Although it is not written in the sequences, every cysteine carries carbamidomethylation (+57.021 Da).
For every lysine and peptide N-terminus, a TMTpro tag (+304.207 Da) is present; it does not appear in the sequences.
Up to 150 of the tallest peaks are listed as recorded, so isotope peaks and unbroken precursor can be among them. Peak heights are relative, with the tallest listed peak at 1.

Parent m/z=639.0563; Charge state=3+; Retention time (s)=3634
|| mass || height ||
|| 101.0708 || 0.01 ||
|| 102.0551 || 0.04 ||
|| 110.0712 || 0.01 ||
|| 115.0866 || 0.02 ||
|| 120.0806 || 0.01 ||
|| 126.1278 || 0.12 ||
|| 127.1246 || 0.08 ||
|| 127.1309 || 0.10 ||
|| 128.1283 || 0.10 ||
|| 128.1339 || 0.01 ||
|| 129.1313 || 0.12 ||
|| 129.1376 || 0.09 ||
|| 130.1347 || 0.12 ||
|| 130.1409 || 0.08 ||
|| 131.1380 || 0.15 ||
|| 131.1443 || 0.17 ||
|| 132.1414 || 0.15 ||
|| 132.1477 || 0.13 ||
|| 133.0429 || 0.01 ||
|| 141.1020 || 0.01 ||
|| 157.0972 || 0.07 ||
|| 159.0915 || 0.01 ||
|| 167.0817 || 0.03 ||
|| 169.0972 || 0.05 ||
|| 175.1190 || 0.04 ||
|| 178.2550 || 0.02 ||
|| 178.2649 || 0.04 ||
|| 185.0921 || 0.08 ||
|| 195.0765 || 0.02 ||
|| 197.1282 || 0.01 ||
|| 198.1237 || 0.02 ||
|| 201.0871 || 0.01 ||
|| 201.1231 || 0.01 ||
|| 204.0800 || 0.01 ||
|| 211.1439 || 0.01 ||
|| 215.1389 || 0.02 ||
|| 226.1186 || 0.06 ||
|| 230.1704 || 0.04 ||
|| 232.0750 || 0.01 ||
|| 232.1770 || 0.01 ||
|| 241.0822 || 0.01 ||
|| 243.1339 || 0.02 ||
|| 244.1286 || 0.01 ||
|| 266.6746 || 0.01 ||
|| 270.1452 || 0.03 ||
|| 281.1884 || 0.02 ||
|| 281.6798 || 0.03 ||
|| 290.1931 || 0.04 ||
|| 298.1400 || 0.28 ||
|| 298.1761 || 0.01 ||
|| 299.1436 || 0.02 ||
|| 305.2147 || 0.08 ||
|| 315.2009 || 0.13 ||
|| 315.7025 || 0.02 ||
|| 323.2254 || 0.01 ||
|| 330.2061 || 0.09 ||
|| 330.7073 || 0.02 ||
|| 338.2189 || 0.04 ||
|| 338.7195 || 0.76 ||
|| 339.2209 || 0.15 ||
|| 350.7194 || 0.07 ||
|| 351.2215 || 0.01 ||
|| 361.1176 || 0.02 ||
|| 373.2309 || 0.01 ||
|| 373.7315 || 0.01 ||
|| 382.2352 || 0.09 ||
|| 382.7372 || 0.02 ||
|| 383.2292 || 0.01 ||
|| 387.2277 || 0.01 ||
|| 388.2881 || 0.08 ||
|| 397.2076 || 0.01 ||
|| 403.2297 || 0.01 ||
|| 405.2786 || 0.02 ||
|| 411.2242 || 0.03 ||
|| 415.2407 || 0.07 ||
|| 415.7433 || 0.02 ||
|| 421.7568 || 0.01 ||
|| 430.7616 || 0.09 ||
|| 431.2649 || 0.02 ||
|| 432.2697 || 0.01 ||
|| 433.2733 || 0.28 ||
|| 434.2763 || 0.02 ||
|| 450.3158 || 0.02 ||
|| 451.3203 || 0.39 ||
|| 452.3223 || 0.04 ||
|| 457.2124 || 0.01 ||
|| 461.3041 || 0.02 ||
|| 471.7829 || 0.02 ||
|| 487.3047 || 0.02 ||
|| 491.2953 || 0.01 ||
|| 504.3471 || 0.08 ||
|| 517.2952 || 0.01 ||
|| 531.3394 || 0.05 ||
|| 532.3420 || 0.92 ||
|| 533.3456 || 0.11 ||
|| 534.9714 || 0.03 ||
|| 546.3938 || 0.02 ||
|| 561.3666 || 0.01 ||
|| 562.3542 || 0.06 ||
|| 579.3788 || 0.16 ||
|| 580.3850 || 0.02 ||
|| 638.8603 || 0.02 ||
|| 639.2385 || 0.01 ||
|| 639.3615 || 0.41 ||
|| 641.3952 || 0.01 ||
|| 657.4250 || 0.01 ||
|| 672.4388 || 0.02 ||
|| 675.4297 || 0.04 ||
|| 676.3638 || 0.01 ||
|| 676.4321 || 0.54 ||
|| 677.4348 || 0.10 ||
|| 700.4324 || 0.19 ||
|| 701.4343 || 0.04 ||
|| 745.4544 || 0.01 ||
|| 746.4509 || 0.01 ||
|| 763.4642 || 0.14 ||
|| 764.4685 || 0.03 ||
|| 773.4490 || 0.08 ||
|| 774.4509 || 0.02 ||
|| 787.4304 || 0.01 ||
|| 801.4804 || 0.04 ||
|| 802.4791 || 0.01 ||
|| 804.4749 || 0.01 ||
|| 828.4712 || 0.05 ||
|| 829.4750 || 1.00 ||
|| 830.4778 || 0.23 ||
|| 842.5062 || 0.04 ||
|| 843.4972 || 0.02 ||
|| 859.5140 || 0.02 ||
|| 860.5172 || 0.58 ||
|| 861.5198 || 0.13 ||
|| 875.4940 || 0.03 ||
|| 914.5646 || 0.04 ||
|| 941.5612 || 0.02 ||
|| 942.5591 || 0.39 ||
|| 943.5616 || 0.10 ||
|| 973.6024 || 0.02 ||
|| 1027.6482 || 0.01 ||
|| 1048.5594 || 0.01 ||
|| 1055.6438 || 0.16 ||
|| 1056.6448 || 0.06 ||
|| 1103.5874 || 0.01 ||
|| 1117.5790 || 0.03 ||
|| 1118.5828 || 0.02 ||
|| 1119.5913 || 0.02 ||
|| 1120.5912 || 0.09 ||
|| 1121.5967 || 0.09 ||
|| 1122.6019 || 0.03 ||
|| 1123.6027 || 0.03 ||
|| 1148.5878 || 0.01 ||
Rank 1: QVPAEILPSPQK
Reliability: high
Runners-up: none close
Modified residues: only the fixed ones; Molecular formula: C75[13C]14H149N17[15N]4O24; Calculated mass: 1914.1435 Da; Matched intensity: 82%; Bonds covered: 10 of 11; Species: Mus musculus; Neutral mass: 1914.147 Da; Order not fixed by the main ion series: P3-A4
Fragment assignments:
imm(Q): 101.0708
imm(E): 102.0551
tag reporter: 126.1278
tag reporter: 127.1246
tag reporter: 127.1309
tag reporter: 128.1283
tag reporter: 128.1339
tag reporter: 129.1313
tag reporter: 129.1376
tag reporter: 130.1347
tag reporter: 130.1409
tag reporter: 131.1380
tag reporter: 131.1443
tag reporter: 132.1414
tag reporter: 132.1477
internal PA-CO: 141.1020
internal PS-CO: 157.0972
internal PS-H2O: 167.0817
internal PA: 169.0972
internal PS: 185.0921
internal VP: 197.1282
internal PQ-CO: 198.1237
internal AE: 201.0871
internal LP: 211.1439
internal EI-CO: 215.1389
internal PQ: 226.1186
internal EI: 243.1339
y2-NH3^2: 281.6798
y2^2: 290.1931
internal PAE: 298.1400
internal LPS: 298.1761
internal PAE M+1: 299.1436
cleaved tag: 305.2147
y3-NH3^2: 330.2061
y3-NH3^2 M+1: 330.7073
y3^2: 338.7195
y3^2 M+1: 339.2209
y4-H2O^2: 373.2309
y4-H2O^2 M+1: 373.7315
y4^2: 382.2352
y4^2 M+1: 382.7372
internal VPAE: 397.2076
a1: 405.2786
internal PAEI: 411.2242
y5-H2O^2: 421.7568
y5^2: 430.7616
y5^2 M+1: 431.2649
b1: 433.2733
b1 M+1: 434.2763
y1: 451.3203
y1 M+1: 452.3223
y6^2: 487.3047
a2: 504.3471
b2: 532.3420
b2 M+1: 533.3456
y2-H2O: 561.3666
y2-NH3: 562.3542
y2: 579.3788
y2 M+1: 580.3850
a4: 672.4388
y3: 676.4321
y3 M+1: 677.4348
b4: 700.4324
b4 M+1: 701.4343
y4-H2O: 745.4544
y4-H2O M+1: 746.4509
y4: 763.4642
y4 M+1: 764.4685
a5: 801.4804
a5 M+1: 802.4791
b5: 829.4750
b5 M+1: 830.4778
y5-H2O: 842.5062
y5-NH3: 843.4972
y5: 860.5172
y5 M+1: 861.5198
a6: 914.5646
b6: 942.5591
b6 M+1: 943.5616
y6: 973.6024
a7: 1027.6482
b7: 1055.6438
b7 M+1: 1056.6448

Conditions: Source organism: Mus musculus. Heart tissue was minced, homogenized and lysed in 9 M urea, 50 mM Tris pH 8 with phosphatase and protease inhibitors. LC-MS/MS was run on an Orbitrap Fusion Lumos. Proteolysis: trypsin. Instrument and fragmentation method: Orbitrap Fusion Lumos, HCD.